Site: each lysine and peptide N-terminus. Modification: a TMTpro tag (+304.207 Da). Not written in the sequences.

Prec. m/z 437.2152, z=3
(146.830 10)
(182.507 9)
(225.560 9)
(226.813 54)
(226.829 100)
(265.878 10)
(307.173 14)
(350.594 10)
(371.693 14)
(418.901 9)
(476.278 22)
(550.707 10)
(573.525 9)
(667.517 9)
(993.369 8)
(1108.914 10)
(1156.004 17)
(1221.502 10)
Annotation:
  476.28 b2
  307.17 b3 2+
  371.69 b4 2+
First choice: GNHEVM(ox)M(ox)R
Match confidence: fairly high
Modified residues: oxidation on M6 and oxidation on M7; Mass error: -0.1 ppm; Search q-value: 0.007; Neutral mass: 1308.624 Da

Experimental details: The proteins were cleaved with trypsin. Mass spectrometer used: Orbitrap Fusion Lumos.